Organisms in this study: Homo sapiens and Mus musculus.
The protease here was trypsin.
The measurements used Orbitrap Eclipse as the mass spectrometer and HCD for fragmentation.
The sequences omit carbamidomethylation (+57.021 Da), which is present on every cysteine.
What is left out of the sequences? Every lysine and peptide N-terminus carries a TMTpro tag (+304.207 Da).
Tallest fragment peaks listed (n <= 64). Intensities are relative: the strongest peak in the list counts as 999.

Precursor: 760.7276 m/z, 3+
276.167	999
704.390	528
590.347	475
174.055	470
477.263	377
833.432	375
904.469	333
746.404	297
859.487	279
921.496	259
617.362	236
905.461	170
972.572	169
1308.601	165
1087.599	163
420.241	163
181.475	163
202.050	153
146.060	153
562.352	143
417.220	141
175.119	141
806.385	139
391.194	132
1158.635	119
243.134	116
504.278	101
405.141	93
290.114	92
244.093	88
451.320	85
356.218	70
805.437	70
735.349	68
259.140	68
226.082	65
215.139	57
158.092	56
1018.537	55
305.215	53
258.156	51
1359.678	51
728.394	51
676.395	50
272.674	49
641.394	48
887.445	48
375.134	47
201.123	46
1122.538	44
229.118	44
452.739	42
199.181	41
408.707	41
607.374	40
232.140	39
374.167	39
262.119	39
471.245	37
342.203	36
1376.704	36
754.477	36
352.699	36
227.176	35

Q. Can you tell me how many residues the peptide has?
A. Its length is 17 residues.

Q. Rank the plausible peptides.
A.
#1 DGLNEAW(+31.99)ADLLELIDTR 90%

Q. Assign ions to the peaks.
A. 158.092 = y(1)-NH3; 175.119 = y(1); 199.181 = internal LL-CO; 201.123 = internal DL-CO; 215.139 = internal LE-CO; 226.082 = internal NE-H2O; 227.176 = internal LL; 229.118 = internal DL; 243.134 = internal LE; 244.093 = internal NE; 258.156 = y(2)-H2O; 259.140 = y(2)-NH3; 262.119 = internal AW(+31.99)-CO; 276.167 = y(2); 290.114 = internal AW(+31.99); 305.215 = cleaved tag; 342.203 = internal DLL; 356.218 = internal LLE; 374.167 = y(3)-NH3; 391.194 = y(3); 405.141 = internal W(+31.99)AD; 420.241 = b(1); 471.245 = internal DLLE; 477.263 = b(2); 504.278 = y(4); 562.352 = a(3); 590.347 = b(3); 617.362 = y(5); 676.395 = a(4); 704.390 = b(4); 728.394 = y(6)-H2O; 746.404 = y(6); 805.437 = a(5); 833.432 = b(5); 859.487 = y(7); 887.445 = b(6)-NH3; 904.469 = b(6); 972.572 = y(8); 1087.599 = y(9); 1122.538 = b(7); 1158.635 = y(10); 1308.601 = b(9); 1359.678 = y(11)-NH3; 1376.704 = y(11)

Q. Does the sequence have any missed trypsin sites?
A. Missed cleavages: none.